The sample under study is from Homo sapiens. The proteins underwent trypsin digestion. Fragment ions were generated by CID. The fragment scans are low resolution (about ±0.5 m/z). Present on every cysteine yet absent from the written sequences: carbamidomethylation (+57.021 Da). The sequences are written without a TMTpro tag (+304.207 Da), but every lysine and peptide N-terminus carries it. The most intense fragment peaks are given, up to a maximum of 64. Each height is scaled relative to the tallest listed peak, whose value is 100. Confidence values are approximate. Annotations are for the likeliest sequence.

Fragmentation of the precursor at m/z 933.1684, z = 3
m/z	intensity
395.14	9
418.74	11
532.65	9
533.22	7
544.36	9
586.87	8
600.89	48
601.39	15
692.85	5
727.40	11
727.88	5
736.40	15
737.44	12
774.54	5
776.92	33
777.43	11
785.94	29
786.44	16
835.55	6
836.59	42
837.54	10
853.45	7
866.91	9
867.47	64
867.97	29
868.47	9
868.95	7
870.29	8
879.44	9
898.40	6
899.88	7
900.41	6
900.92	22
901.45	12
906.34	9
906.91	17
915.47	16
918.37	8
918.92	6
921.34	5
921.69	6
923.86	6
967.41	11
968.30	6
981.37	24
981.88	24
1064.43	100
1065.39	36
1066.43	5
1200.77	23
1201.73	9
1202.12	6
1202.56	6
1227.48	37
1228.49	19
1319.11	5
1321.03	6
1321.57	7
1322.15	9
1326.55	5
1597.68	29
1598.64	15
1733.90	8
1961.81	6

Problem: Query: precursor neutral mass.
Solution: By the relation M = (m/z − 1.00728) × 3, M is 2796.483 Da.

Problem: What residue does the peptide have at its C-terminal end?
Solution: Arginine, R.

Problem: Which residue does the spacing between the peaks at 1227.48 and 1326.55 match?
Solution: Spacing 99.07 -> valine (V), residue mass 99.07.

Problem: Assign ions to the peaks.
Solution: y3 (395.14), y8 (870.29), y9 (967.41), y10 (1064.43), y10(2+) (532.65), y11 (1227.48), y12 (1326.55), y15 (1597.68), y19 (1961.81), y19(2+) (981.88), b2 (836.59), b2(2+) (418.74), b5(2+) (544.36), b6 (1200.77), b6(2+) (600.89), b8(2+) (692.85), b9(2+) (736.40), b10(2+) (785.94), b11 (1733.90), b11(2+) (867.47), b18(2+) (1202.12), y8-NH3 (853.45), y18-H2O(2+) (923.86), b10-H2O(2+) (776.92), b2 isotope (837.54), y9 isotope (968.30), y10 isotope (1065.39), b6 isotope (1201.73), y11 isotope (1228.49), y15 isotope (1598.64)

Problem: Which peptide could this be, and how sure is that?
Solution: KVPPGLPSSVYPPSSGEDYGR
Assignment confidence: 0.99

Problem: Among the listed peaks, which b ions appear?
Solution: b2, b5, b6, b8, b9, b10, b11 and b18.

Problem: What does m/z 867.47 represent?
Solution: You are looking at b11(2+) at m/z 867.47, which corresponds to the first 11 residues (KVPPGLPSSVY), charge 2+.

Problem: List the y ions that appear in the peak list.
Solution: y3, y8, y9, y10, y11, y12, y15 and y19.

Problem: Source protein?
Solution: Transcription factor E2-alpha (TCF3, P15923), residues 175 to 195.